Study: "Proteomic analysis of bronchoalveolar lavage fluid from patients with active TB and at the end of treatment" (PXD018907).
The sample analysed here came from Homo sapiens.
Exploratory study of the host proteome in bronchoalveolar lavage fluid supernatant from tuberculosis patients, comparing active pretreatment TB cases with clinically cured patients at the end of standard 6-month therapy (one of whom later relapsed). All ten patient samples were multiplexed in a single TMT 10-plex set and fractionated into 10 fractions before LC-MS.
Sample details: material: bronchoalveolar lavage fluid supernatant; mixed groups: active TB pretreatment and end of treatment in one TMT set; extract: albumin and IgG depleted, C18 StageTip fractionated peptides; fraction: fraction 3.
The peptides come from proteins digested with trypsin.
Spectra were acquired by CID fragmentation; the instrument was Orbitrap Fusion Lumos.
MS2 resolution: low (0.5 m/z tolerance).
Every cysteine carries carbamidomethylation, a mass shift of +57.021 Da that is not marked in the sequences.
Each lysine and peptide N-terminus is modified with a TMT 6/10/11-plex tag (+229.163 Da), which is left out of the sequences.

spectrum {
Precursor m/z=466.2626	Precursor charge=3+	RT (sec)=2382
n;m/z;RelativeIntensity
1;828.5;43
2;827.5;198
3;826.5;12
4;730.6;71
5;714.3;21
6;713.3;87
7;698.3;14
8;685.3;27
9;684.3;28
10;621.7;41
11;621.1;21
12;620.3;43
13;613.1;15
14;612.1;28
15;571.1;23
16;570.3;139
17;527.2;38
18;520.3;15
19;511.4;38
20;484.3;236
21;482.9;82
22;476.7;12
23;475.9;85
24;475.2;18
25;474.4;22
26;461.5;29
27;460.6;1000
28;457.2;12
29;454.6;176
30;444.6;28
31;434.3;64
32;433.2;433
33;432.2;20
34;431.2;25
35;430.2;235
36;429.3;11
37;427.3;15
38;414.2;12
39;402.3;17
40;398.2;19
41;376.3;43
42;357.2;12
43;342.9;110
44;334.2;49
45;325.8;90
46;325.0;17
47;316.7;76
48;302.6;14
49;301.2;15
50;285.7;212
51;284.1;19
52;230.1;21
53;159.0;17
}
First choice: AEPWNHGK 0.99
Mods: only the fixed ones; Formula: C58[13C]8H99N15[15N]2O16; Monoisotopic mass: 1395.7665 Da; Mass error: -0.4 ppm; Intensity explained: 76%; Bonds covered: 6 of 7; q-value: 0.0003; Protein match: Immunoglobulin heavy constant alpha 1 (IGHA1, P01876); Position in protein: 193-200; Organism: Homo sapiens; Residues whose order the peaks leave open: A1-E2
Explained peaks:
- 285.7: y3++
- 342.9: y4++
- 376.3: y1
- 430.2: b2
- 431.2: b2 13C
- 433.2: y2
- 434.3: y2 13C
- 460.6: prec-H2O+++
- 475.9: y6-NH3++
- 482.9: b6++
- 484.3: y6++
- 511.4: b7++
- 527.2: b3
- 570.3: y3
- 571.1: y3 13C
- 684.3: y4
- 713.3: b4
- 714.3: b4 13C
- 827.5: b5
- 828.5: b5 13C